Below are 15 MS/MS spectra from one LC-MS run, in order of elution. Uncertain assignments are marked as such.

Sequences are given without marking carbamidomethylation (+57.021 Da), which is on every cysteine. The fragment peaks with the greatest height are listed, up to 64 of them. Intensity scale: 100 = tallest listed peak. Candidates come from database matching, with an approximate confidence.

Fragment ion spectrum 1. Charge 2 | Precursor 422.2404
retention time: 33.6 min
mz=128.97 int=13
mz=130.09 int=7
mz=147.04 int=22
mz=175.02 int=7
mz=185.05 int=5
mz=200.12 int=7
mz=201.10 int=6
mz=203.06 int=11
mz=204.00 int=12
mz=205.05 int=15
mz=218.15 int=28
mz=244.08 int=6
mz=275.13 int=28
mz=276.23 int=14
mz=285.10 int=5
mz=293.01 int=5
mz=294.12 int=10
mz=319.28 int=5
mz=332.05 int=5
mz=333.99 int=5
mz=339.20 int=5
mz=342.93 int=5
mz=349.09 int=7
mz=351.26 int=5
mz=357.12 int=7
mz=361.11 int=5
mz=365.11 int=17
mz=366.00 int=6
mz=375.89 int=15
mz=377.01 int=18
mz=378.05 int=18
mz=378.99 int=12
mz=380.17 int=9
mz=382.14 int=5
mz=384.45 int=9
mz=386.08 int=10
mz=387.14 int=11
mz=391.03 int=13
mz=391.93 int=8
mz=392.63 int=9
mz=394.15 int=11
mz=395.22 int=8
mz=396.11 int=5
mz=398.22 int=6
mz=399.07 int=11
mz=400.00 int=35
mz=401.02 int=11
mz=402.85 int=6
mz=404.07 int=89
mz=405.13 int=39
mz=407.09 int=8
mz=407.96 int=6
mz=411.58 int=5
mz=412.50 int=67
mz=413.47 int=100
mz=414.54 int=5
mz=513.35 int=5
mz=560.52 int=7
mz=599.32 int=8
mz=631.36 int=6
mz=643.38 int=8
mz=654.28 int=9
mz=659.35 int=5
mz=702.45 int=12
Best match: none found
Measured neutral mass: 842.466 Da

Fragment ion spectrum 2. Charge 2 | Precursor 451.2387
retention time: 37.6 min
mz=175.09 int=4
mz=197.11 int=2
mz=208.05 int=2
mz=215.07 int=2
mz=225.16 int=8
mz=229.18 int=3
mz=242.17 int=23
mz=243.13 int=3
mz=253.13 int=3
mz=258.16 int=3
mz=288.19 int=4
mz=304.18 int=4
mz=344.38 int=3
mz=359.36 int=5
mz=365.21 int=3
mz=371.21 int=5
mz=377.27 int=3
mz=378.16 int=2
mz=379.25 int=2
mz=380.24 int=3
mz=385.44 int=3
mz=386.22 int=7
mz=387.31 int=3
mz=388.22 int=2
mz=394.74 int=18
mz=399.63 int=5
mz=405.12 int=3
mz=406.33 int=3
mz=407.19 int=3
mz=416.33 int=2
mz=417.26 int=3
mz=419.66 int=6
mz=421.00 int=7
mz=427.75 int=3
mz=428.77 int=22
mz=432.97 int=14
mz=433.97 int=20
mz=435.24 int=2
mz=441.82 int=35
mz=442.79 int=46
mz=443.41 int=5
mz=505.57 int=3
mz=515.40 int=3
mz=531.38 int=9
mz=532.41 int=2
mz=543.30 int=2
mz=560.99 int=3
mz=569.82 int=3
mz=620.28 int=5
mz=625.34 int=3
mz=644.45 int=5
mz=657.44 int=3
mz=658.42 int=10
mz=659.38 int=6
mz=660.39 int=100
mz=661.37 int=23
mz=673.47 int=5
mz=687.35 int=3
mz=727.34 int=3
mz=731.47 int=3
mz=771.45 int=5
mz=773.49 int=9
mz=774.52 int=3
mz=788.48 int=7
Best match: no peptide assigned
Measured neutral mass: 900.463 Da

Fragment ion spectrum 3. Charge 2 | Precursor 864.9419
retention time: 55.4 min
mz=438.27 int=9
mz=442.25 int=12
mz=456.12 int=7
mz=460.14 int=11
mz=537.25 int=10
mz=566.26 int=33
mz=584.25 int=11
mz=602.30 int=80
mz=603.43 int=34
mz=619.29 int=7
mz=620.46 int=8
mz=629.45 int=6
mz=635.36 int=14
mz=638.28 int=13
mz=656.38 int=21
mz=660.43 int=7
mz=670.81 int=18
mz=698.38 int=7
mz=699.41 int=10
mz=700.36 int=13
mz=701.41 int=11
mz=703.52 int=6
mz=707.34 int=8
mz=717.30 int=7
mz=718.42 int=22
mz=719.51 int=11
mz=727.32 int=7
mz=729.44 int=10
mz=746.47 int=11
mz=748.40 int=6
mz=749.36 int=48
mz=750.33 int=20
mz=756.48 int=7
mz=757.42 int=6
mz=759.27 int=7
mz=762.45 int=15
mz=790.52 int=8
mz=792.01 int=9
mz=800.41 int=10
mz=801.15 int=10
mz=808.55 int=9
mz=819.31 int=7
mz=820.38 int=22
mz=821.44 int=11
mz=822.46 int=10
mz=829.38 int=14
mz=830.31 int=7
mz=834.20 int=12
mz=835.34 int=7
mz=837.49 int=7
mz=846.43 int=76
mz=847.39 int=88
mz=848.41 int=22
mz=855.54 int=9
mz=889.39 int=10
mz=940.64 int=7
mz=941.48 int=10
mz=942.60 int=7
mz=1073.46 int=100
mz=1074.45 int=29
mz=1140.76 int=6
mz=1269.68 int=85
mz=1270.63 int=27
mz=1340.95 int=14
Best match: SSTIAPVPSPSQSSDLR
Match confidence: 90%
Close rivals: n/a
Molecular formula: C72H121N21O28 | Monoisotopic mass: 1727.8690 Da | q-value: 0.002 | Organism: Myxococcus xanthus | Measured neutral mass: 1727.869 Da
Peak assignments: 442.25 [b(5)-18] | 460.14 [b(5)] | 537.25 [y(10)^2] | 635.36 [y(12)^2] | 638.28 [b(7)-18] | 656.38 [b(7)] | 670.81 [y(13)^2] | 727.32 [y(14)^2] | 889.39 [y(8)] | 1073.46 [y(10)] | 1074.45 [y(10)+i] | 1269.68 [y(12)] | 1270.63 [y(12)+i]

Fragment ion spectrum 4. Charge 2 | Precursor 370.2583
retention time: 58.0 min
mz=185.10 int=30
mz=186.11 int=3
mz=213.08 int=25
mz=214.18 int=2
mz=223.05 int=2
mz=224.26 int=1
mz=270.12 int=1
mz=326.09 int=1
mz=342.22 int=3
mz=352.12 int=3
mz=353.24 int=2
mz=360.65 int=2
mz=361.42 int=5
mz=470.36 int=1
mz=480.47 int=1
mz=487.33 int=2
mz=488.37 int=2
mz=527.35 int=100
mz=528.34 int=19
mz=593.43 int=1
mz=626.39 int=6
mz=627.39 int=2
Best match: LVGPLLK
Match confidence: 95%
Close rivals: n/a
Molecular formula: C36H66N8O8 | Monoisotopic mass: 738.5004 Da | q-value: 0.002 | Organism: Myxococcus xanthus | Measured neutral mass: 738.502 Da
Peak assignments: 185.10 [a(2)] | 213.08 [b(2)] | 361.42 [precursor-18^2] | 527.35 [y(5)] | 528.34 [y(5)+i] | 593.43 [b(6)] | 626.39 [y(6)] | 627.39 [y(6)+i]

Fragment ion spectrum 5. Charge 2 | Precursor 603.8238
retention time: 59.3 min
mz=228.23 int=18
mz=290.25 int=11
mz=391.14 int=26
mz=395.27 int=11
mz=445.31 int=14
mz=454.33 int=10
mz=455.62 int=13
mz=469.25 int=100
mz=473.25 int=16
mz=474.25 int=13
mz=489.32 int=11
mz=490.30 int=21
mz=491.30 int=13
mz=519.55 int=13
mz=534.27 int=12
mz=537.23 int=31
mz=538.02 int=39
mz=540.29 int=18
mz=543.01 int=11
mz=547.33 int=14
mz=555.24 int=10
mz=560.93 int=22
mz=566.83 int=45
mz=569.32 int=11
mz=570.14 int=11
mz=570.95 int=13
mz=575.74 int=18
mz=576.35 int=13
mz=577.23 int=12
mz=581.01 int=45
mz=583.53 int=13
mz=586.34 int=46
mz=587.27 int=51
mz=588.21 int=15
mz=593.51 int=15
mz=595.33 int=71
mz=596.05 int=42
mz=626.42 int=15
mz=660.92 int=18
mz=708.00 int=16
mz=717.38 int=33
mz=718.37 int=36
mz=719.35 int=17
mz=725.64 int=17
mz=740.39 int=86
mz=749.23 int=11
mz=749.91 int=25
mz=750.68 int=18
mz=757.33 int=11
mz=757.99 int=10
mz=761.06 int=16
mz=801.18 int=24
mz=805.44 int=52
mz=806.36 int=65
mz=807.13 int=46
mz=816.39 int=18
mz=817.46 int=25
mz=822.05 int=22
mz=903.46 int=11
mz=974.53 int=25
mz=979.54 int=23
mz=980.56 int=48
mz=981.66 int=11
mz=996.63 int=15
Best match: INYVDEVQVK
Match confidence: 65%
Close rivals: n/a
Measured neutral mass: 1205.633 Da
Peak assignments: 228.23 [b(2) or y(2)-18] | 391.14 [b(3)] | 473.25 [y(4) or b(4)-17] | 490.30 [b(4)] | 547.33 [y(9)^2] | 587.27 [b(5)-18] | 588.21 [b(5)-18+i] | 717.38 [y(6)] | 816.39 [y(7) or b(7)-17] | 979.54 [y(8)]

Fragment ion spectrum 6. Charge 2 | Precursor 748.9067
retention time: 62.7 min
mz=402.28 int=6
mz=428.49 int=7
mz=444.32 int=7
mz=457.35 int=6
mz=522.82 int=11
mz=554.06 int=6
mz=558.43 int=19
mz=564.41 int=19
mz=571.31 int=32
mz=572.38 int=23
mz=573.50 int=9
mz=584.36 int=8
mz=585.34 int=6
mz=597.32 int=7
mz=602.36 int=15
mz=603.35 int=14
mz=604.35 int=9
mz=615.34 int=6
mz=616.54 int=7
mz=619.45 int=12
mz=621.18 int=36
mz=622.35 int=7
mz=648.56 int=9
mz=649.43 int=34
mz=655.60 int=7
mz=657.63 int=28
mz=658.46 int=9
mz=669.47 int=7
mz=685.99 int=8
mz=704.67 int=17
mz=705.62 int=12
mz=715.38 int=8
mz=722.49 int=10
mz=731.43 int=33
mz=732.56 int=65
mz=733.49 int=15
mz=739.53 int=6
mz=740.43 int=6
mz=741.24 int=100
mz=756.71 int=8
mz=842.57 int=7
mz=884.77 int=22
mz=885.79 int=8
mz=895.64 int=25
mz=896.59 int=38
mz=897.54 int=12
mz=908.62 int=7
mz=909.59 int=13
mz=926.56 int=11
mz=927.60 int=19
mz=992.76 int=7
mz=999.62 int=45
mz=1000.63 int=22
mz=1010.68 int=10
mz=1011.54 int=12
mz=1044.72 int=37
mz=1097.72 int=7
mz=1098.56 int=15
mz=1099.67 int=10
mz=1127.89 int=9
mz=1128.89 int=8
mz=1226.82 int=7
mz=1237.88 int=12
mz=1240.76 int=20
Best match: TVAGASDPNLPVSIR
Match confidence: 85%
Close rivals: n/a
Molecular formula: C64H109N19O22 | Monoisotopic mass: 1495.7995 Da | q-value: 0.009 | Organism: Myxococcus xanthus | Measured neutral mass: 1495.799 Da
Peak assignments: 457.35 [y(4)-17] | 571.31 [y(5)] | 584.36 [b(7)-18] | 602.36 [b(7)] | 895.64 [y(8)] | 908.62 [b(10)-18] | 909.59 [b(10)-17] | 926.56 [b(10)] | 992.76 [y(9)-18] | 1010.68 [y(9)] | 1097.72 [y(10)]

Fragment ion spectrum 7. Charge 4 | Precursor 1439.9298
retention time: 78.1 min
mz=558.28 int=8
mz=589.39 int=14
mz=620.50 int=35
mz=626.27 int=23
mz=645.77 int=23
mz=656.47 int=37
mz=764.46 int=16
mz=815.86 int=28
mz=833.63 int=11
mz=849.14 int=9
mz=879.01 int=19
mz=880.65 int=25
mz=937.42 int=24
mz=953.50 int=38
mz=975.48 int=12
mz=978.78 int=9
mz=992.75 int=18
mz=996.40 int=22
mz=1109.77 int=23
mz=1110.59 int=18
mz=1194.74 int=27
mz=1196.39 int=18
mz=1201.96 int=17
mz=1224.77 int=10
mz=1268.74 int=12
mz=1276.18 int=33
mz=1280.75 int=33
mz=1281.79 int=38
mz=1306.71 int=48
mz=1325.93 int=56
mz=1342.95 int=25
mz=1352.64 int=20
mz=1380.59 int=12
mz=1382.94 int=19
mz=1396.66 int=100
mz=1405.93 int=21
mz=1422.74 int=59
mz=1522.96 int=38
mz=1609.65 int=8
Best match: no peptide assigned
Measured neutral mass: 5755.690 Da

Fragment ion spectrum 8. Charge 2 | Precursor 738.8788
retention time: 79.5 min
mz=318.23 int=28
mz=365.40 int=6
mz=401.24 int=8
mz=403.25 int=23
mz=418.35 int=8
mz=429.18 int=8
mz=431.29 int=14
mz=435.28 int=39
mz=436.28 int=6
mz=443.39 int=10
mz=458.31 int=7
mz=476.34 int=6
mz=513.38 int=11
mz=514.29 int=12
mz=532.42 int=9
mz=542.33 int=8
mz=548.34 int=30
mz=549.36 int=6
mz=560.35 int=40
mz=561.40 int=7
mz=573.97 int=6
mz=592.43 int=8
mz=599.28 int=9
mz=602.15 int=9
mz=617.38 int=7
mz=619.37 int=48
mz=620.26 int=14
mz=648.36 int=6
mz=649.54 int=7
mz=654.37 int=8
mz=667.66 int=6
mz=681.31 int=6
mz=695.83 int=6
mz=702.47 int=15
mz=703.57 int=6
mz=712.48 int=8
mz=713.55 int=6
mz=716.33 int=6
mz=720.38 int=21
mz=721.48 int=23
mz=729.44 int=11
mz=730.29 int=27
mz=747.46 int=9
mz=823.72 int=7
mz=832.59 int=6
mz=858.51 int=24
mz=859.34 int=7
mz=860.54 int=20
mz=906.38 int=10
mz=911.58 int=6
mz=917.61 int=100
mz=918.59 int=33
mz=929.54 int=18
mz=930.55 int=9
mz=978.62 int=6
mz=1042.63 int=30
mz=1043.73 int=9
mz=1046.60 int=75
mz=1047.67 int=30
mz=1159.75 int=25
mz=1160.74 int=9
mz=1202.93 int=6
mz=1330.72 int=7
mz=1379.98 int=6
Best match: unidentified
Measured neutral mass: 1475.743 Da

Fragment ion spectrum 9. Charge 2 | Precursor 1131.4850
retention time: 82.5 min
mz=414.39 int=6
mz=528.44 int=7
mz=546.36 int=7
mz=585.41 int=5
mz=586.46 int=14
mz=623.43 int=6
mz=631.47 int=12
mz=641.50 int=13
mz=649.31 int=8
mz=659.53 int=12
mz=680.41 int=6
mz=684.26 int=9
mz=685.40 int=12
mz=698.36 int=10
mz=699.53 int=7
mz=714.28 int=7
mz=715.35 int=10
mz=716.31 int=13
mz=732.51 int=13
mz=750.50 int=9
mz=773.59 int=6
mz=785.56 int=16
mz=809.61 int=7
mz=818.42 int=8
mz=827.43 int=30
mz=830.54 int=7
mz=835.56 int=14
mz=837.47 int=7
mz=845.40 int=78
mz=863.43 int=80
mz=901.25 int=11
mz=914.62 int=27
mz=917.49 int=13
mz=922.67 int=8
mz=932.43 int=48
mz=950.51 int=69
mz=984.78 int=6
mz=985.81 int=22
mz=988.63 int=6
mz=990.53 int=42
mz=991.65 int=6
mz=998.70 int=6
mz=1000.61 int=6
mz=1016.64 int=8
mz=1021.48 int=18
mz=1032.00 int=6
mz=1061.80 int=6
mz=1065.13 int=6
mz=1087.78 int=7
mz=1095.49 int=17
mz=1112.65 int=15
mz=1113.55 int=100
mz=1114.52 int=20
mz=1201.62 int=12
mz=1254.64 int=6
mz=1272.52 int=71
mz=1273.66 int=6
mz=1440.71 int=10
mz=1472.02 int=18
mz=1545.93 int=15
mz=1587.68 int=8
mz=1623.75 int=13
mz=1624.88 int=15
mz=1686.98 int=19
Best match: unknown
Measured neutral mass: 2260.955 Da

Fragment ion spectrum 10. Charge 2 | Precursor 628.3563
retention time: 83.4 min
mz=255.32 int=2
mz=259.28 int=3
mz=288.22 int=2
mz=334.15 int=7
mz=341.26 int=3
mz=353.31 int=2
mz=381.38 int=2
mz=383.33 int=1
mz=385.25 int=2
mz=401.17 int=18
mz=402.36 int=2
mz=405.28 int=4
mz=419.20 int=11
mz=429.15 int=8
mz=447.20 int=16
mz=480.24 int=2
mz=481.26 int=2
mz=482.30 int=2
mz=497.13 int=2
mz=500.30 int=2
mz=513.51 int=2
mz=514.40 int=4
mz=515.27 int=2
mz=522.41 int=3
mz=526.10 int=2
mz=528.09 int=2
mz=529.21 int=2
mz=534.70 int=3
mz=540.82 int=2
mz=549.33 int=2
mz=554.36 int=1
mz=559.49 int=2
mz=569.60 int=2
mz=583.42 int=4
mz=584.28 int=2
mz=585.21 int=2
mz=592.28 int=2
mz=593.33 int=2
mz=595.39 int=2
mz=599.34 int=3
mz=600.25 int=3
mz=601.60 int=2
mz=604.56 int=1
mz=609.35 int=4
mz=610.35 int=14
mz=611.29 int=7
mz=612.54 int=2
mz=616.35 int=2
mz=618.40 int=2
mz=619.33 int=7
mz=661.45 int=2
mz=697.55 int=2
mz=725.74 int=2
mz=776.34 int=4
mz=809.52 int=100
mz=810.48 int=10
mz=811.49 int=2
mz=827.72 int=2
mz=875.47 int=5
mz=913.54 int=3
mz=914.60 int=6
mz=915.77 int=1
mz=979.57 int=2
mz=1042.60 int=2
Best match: EFGIPEPLVVR
Match confidence: 35%
Close rivals: n/a
Measured neutral mass: 1254.698 Da
Peak assignments: 259.28 [b(2)-18] | 334.15 [b(3)] | 405.28 [y(7)^2] | 419.20 [a(4)] | 429.15 [b(4)-18] | 447.20 [b(4)] | 583.42 [y(5)] | 619.33 [precursor-18^2] | 809.52 [y(7)] | 810.48 [y(7)+i] | 979.57 [y(9)]

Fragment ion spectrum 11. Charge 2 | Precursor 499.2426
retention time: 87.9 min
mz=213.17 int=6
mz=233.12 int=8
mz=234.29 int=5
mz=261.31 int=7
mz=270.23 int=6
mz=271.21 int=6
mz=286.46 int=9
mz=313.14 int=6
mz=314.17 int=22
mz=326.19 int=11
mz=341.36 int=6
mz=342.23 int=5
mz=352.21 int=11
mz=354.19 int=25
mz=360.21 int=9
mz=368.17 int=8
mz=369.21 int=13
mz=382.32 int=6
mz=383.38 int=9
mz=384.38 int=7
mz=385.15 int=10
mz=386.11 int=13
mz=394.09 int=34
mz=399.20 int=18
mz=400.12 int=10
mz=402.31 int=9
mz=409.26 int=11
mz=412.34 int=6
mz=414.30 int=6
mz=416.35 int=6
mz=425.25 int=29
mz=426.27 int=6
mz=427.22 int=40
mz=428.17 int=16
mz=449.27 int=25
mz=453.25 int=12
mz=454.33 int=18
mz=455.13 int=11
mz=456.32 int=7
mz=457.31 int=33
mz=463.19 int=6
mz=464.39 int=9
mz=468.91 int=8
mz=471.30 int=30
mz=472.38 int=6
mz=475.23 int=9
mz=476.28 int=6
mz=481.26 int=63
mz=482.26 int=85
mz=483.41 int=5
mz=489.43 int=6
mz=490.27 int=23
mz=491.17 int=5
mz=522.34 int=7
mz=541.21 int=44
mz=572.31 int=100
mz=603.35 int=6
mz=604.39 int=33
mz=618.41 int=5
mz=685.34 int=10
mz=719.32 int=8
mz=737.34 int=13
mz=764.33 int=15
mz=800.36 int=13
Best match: unassigned
Measured neutral mass: 996.471 Da

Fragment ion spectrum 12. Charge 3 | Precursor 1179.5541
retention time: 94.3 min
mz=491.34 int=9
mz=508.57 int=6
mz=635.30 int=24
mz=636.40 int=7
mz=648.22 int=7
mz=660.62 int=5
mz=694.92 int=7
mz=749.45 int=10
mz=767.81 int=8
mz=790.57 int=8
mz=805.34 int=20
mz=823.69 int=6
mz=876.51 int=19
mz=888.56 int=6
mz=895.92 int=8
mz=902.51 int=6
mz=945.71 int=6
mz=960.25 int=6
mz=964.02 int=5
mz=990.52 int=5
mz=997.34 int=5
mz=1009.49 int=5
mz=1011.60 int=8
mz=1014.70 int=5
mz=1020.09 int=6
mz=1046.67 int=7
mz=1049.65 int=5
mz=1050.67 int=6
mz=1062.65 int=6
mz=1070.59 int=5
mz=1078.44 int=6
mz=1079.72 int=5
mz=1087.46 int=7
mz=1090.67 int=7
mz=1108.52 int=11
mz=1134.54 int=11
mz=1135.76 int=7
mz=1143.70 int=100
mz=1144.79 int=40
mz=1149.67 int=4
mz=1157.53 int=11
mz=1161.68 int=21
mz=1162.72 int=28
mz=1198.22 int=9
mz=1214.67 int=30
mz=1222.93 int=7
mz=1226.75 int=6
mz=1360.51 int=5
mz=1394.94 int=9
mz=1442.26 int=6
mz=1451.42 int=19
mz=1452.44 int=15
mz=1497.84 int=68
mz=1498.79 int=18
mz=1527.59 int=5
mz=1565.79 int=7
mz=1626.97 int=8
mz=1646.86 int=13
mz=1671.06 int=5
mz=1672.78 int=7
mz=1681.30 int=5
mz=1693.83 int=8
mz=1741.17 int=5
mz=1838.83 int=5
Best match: no confident match
Measured neutral mass: 3535.640 Da

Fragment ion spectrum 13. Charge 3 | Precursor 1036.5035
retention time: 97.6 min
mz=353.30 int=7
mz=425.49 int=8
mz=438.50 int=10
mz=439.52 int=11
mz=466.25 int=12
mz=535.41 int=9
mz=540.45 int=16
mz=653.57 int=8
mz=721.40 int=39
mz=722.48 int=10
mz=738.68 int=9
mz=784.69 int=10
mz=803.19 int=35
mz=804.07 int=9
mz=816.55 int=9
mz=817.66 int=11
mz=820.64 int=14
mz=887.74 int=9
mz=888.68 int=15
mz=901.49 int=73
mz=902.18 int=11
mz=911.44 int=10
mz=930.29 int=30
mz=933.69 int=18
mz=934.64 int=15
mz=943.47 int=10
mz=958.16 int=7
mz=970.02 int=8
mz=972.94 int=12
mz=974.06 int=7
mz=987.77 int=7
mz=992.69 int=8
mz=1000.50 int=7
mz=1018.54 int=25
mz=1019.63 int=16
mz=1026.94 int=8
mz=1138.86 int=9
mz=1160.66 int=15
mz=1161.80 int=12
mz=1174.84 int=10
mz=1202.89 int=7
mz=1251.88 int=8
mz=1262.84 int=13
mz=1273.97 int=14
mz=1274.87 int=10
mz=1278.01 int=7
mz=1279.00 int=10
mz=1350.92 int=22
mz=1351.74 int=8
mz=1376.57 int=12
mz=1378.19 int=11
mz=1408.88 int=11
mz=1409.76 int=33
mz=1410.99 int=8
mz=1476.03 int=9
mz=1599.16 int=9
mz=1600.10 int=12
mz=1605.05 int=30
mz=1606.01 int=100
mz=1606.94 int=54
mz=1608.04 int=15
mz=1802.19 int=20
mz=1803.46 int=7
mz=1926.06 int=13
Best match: unassigned
Measured neutral mass: 3106.489 Da

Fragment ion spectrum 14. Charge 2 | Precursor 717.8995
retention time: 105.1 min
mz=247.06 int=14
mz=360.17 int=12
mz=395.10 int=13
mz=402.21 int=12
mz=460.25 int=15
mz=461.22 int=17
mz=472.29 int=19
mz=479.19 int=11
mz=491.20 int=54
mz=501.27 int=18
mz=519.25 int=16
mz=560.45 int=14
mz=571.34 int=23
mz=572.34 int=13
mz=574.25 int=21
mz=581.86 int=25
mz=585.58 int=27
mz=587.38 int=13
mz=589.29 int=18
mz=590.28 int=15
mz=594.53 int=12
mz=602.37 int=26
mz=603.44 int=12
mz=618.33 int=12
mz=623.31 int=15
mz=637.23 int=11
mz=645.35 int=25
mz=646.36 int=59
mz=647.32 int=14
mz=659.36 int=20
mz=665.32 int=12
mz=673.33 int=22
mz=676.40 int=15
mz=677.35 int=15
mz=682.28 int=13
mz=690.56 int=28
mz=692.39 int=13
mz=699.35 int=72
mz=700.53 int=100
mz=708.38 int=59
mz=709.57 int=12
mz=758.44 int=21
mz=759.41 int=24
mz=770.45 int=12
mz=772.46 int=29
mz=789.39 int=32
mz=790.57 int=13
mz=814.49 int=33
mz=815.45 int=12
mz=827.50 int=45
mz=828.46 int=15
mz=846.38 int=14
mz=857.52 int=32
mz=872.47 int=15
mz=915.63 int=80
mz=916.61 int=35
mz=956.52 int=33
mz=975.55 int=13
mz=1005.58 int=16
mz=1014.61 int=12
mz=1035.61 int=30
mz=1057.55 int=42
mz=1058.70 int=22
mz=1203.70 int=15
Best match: unknown
Measured neutral mass: 1433.784 Da

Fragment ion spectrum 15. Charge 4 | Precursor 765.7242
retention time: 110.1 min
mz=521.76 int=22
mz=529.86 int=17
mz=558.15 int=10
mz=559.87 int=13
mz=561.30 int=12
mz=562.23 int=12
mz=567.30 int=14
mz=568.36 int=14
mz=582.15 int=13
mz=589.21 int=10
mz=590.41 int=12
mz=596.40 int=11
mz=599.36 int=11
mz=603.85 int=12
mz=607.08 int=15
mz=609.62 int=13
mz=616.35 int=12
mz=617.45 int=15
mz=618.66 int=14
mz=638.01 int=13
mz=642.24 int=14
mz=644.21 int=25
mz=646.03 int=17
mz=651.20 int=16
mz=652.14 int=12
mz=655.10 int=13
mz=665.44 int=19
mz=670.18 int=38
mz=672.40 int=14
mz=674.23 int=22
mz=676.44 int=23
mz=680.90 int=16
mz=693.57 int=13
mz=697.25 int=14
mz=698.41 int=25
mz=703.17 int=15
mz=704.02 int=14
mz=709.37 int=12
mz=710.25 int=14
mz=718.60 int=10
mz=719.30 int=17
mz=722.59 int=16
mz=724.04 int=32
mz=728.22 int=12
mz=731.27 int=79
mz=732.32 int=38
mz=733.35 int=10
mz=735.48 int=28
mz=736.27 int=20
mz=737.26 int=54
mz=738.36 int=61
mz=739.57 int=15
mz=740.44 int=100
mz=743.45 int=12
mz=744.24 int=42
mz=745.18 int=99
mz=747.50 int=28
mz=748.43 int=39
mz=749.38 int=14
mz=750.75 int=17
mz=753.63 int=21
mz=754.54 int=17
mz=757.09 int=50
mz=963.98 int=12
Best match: unknown
Measured neutral mass: 3058.868 Da

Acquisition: Sampled organism(s): Myxococcus xanthus DK 1622. Sample conditions: strain: DK1622; material: colony cells from interaction zone; medium: CTT agar (1.5%); pairing: wild type with wild type (non-boundary); genotype: wild type. Digestion of the proteins employed trypsin. Setup: LTQ Orbitrap Velos, CID. Fragments were measured at unit resolution, so match them within 0.5 m/z.